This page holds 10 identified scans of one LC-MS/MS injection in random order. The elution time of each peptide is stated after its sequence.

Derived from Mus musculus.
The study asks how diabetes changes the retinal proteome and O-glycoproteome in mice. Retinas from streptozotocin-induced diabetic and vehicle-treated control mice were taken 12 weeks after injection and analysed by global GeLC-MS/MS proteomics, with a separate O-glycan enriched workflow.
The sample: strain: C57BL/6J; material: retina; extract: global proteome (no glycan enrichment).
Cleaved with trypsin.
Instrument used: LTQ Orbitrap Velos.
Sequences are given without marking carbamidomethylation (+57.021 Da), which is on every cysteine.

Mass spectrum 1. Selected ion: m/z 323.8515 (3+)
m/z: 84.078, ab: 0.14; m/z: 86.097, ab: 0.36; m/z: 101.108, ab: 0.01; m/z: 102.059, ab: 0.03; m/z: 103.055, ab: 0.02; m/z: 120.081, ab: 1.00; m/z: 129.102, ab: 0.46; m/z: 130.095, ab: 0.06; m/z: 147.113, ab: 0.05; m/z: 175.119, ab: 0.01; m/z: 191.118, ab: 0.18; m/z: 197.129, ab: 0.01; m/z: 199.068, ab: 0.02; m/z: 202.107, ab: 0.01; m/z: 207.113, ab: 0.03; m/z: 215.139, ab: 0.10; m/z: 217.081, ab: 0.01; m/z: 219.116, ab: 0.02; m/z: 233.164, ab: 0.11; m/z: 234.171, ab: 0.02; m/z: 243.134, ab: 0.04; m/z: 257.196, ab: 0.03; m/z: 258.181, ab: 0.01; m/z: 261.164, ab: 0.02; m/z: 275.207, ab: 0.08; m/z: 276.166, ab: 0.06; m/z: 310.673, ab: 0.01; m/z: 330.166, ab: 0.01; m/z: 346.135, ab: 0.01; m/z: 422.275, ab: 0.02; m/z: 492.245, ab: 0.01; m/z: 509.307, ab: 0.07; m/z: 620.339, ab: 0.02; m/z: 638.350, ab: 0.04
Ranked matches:
1. AFLESFKK - 0.99
Fragment ions: 86.097 immonium L/I | 101.108 immonium K | 120.081 immonium F | 129.102 y1-H2O+ | 147.113 y1+ | 191.118 a2+ | 215.139 internal LE-CO | 217.081 internal ES | 219.116 b2+ | 243.134 internal LE | 257.196 y2-H2O+ | 258.181 y2-NH3+ | 275.207 y2+ | 310.673 y5-H2O++ | 330.166 internal LES | 422.275 y3+ | 492.245 internal ESFK | 509.307 y4+ | 620.339 y5-H2O+ | 638.350 y5+
Eluted at 24.9 min

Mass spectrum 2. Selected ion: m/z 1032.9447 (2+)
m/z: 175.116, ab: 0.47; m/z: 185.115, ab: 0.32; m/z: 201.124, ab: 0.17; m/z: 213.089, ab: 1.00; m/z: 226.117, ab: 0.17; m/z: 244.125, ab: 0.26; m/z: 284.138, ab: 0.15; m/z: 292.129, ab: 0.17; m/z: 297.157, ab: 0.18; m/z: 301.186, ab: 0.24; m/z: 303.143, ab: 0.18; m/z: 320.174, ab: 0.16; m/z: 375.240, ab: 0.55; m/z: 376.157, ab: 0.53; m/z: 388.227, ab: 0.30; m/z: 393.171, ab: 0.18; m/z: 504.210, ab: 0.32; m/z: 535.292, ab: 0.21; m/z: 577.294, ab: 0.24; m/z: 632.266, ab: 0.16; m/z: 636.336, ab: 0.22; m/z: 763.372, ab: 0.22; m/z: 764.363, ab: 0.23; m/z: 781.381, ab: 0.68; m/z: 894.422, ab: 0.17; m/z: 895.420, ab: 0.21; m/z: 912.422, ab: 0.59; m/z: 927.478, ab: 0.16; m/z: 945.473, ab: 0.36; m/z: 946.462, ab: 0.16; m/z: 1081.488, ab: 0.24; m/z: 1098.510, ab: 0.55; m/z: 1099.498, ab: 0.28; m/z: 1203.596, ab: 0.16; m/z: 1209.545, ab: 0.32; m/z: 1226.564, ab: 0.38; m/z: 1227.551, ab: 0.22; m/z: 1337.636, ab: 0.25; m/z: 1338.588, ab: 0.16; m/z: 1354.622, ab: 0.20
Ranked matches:
1. GDYPDYQQWMGFSDSIR - 0.99
Fragment ions: 175.116 y1+ | 201.124 internal SI | 213.089 internal PD | 292.129 internal YQ | 375.240 y3+ | 504.210 internal PDYQ | 577.294 y5+ | 632.266 internal PDYQQ | 763.372 y7-H2O+ | 764.363 y7-NH3+ | 781.381 y7+ | 894.422 y8-H2O+ | 912.422 y8+ | 1081.488 y9-NH3+ | 1098.510 y9+ | 1209.545 y10-NH3+ | 1226.564 y10+ | 1354.622 y11+
Eluted at 32.3 min

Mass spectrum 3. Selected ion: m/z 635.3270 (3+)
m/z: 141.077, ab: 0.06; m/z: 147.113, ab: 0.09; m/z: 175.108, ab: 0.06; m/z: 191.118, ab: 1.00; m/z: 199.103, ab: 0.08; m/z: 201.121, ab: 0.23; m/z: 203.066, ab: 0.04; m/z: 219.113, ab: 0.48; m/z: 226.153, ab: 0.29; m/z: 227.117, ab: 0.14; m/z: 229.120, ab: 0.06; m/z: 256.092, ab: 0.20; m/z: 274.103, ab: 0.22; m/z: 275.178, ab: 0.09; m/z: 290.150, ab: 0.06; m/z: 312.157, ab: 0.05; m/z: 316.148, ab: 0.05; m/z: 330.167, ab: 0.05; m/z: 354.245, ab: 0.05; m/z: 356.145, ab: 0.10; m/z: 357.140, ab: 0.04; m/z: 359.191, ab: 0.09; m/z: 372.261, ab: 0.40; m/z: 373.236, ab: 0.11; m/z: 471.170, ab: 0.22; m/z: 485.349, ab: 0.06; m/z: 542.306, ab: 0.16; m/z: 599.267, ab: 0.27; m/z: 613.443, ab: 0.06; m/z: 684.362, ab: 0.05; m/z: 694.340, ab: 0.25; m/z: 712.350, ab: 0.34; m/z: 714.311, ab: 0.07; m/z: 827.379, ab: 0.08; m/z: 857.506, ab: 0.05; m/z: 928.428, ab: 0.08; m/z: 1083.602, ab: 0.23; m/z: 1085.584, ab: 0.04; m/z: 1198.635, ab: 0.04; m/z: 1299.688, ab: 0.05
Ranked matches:
1. AFASDITDPEEDKIPKK - 0.99
Fragment ions: 147.113 y1+ | 191.118 a2+ | 201.121 internal DI-CO | 203.066 internal SD | 219.113 b2+ | 226.153 internal PK | 229.120 internal DI | 256.092 internal ASD-H2O | 274.103 internal ASD | 290.150 b3+ | 312.157 internal DIT-H2O | 316.148 internal SDI | 330.167 internal DIT | 356.145 internal PEE | 372.261 y3+ | 471.170 internal DPEE | 485.349 y4+ | 542.306 y9++ | 599.267 internal PEEDK | 613.443 y5+ | 712.350 internal PEEDKI | 857.506 y7+ | 1083.602 y9+ | 1198.635 y10+ | 1299.688 y11+
Eluted at 25.1 min

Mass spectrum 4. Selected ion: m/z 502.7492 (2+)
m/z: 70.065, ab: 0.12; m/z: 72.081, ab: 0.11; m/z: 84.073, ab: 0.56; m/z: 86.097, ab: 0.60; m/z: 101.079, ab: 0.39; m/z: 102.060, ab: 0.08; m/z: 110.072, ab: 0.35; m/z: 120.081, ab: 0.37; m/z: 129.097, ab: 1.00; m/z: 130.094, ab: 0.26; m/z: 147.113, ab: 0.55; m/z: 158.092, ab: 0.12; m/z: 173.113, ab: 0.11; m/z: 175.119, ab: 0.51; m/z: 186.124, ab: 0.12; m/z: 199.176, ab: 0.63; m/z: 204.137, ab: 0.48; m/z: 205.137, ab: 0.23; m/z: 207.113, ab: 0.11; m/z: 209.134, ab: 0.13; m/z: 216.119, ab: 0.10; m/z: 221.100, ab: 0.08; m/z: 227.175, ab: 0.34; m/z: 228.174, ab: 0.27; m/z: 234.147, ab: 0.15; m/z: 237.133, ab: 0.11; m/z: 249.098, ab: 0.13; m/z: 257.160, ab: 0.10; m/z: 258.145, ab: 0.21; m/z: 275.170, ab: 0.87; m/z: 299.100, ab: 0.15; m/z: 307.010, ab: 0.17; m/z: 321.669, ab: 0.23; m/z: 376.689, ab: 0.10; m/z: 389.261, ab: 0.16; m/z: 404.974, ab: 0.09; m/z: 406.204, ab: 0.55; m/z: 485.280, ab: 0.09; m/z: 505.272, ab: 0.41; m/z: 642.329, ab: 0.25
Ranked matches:
1. FSQHVSGSR - 0.99
Fragment ions: 72.081 immonium V | 110.072 immonium H | 120.081 immonium F | 158.092 y1-NH3+ | 175.119 y1+ | 207.113 a2+ | 321.669 y6++ | 376.689 y7-H2O++ | 406.204 y4+ | 505.272 y5+ | 642.329 y6+
Eluted at 12.1 min

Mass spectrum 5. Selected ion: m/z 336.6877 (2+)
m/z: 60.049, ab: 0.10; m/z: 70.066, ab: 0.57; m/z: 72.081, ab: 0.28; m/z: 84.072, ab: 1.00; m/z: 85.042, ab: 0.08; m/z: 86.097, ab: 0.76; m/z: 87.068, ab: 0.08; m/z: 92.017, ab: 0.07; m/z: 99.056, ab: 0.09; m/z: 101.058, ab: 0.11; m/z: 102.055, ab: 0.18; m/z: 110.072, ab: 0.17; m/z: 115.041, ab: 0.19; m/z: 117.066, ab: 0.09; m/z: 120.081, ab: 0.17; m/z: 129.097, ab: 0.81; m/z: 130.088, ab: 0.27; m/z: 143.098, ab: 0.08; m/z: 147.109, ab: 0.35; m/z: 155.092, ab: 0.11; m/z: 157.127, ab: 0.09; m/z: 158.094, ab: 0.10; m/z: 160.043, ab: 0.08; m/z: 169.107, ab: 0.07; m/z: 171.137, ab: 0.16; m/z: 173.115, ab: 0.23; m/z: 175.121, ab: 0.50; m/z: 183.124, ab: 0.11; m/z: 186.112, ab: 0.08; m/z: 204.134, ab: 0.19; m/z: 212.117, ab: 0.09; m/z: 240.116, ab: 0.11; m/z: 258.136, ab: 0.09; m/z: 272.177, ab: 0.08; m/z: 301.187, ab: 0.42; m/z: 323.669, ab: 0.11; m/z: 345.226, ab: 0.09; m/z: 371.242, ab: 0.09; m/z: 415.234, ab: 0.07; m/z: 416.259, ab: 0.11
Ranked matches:
1. GSLNPGK - 0.90
Fragment ions: 70.066 immonium P | 86.097 immonium L/I | 117.066 a2+ | 130.088 y1-NH3+ | 204.134 y2+ | 301.187 y3+ | 415.234 y4+
Eluted at 11.9 min

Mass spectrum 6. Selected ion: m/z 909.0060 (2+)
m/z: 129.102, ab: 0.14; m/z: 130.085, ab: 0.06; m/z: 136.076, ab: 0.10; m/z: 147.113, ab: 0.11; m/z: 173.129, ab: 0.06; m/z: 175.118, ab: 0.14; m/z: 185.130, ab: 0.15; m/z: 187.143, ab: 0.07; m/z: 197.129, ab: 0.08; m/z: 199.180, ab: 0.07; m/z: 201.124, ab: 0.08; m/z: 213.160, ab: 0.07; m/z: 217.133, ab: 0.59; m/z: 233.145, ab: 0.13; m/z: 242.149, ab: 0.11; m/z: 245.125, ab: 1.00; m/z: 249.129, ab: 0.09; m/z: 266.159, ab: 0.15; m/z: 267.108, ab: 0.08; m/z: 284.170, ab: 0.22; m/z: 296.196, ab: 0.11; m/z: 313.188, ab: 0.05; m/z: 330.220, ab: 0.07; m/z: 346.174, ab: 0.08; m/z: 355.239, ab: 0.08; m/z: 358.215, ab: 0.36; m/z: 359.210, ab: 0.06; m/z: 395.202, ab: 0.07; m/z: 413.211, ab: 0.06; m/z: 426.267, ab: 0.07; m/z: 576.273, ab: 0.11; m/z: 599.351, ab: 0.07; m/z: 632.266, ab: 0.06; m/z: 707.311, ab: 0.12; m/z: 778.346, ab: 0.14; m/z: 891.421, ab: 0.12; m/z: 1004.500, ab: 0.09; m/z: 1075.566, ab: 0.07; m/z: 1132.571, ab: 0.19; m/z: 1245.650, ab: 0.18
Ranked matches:
1. LTPFILGALIAMYEHK - 0.99
Fragment ions: 129.102 y1-H2O+ | 130.085 y1-NH3+ | 136.076 immonium Y | 147.113 y1+ | 187.143 a2+ | 197.129 b2-H2O+ | 242.149 internal LGA | 266.159 y2-H2O+ | 284.170 y2+ | 346.174 internal TPF | 395.202 y3-H2O+ | 413.211 y3+ | 576.273 y4+ | 599.351 internal PFILGA | 707.311 y5+ | 778.346 y6+ | 891.421 y7+ | 1132.571 y10+ | 1245.650 y11+
Eluted at 41.6 min

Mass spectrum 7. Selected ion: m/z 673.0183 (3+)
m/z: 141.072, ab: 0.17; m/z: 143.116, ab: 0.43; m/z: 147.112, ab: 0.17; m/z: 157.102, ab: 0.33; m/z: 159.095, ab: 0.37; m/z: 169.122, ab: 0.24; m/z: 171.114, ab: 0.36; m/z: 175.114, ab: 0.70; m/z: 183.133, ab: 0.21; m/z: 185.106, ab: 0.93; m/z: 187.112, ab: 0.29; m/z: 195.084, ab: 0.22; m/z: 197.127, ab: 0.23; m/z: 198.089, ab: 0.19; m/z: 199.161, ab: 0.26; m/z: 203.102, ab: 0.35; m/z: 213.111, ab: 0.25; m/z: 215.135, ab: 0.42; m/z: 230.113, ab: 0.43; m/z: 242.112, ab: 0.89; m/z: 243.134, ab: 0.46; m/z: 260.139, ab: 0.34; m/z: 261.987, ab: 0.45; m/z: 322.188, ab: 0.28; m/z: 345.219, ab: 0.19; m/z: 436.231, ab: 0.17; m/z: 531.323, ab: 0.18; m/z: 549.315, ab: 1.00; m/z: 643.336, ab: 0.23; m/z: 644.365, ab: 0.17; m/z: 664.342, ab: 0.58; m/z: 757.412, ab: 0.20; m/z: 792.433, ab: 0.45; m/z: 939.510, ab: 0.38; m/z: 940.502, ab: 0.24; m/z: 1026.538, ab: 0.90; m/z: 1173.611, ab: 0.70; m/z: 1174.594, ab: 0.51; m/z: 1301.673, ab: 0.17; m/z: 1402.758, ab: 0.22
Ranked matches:
1. TTGIIETQFSFKDLNFR - 0.99
Fragment ions: 203.102 b2+ | 242.112 b3-H2O+ | 322.188 y2+ | 436.231 y3+ | 549.315 y4+ | 664.342 y5+ | 792.433 y6+ | 939.510 y7+ | 1026.538 y8+ | 1173.611 y9+ | 1301.673 y10+
Eluted at 32.1 min

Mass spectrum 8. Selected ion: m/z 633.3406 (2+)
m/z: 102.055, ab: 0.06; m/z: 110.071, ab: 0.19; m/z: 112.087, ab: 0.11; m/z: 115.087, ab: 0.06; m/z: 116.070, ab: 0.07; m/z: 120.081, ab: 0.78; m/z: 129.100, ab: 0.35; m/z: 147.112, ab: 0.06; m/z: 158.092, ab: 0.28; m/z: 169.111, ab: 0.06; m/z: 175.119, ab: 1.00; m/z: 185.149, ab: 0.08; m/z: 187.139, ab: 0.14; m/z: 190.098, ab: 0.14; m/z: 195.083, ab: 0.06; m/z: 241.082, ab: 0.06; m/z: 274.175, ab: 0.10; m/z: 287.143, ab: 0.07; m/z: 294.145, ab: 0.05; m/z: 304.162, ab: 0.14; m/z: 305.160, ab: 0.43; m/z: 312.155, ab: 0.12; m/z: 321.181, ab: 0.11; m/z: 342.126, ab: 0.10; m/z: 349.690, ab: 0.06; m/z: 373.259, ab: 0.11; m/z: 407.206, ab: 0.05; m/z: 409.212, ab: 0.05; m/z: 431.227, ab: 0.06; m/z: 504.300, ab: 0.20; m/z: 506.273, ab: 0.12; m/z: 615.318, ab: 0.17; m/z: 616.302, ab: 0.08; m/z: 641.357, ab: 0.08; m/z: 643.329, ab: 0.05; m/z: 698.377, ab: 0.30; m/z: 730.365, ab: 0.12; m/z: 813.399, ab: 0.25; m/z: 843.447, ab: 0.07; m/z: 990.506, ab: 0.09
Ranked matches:
1. KFFLSHPAYR - 0.99
Fragment ions: 110.071 immonium H | 112.087 immonium R-NH3 | 120.081 immonium F | 158.092 y1-NH3+ | 175.119 y1+ | 409.212 y3+ | 506.273 y4+ | 643.329 y5+ | 730.365 y6+ | 843.447 y7+ | 990.506 y8+
Eluted at 22.8 min

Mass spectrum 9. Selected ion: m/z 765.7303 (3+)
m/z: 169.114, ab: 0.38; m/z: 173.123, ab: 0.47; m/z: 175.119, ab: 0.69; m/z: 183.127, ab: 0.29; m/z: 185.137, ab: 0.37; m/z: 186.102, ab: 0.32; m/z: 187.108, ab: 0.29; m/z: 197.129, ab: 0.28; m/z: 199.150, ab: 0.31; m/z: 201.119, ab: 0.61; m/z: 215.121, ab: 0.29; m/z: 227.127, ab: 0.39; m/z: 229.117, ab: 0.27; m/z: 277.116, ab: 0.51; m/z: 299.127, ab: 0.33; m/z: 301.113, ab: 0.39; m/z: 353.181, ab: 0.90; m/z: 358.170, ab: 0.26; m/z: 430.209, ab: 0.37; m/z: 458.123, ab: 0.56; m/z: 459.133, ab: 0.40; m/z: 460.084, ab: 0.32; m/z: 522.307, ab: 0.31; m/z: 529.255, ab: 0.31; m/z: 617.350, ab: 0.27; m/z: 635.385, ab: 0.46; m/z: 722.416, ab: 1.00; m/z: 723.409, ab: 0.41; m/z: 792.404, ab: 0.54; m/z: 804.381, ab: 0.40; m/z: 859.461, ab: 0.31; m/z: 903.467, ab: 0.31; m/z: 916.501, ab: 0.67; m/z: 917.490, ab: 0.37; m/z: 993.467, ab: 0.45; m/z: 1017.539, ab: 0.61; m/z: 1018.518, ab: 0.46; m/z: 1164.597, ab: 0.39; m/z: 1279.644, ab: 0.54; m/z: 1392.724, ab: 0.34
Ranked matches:
1. KFDLGQDVIDFTGHSLALYR - 0.99
Fragment ions: 175.119 y1+ | 301.113 internal GQD | 522.307 y4+ | 635.385 y5+ | 722.416 y6+ | 804.381 b7+ | 903.467 b8+ | 916.501 y8+ | 1017.539 y9+ | 1164.597 y10+ | 1279.644 y11+ | 1392.724 y12+
Eluted at 36.3 min

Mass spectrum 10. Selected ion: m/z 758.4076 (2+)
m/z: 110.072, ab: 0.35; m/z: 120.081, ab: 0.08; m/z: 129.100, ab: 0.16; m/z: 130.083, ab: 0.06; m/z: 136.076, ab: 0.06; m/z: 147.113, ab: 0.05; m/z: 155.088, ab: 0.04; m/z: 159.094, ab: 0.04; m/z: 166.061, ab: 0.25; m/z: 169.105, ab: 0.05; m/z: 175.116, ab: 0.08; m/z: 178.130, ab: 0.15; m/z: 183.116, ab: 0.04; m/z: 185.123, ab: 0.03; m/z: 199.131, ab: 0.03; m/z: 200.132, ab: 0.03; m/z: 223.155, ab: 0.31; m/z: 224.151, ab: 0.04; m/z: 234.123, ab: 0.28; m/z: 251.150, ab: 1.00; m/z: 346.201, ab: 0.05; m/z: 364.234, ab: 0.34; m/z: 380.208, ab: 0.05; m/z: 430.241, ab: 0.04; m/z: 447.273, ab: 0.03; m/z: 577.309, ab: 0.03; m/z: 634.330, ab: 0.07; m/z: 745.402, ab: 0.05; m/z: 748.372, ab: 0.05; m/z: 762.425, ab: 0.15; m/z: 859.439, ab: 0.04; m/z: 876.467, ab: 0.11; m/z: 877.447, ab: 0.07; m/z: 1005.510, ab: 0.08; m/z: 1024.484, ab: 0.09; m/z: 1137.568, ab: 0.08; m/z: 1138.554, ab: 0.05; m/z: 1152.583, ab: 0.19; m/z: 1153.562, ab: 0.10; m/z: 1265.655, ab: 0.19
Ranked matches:
1. LHLFENPAFSGRK - 0.99
Fragment ions: 110.072 immonium H | 120.081 immonium F | 147.113 y1+ | 223.155 a2+ | 251.150 b2+ | 364.234 b3+ | 430.241 y4-NH3+ | 577.309 y5-NH3+ | 745.402 y7-NH3+ | 762.425 y7+ | 859.439 y8-NH3+ | 876.467 y8+ | 1005.510 y9+ | 1152.583 y10+ | 1265.655 y11+
Eluted at 26.7 min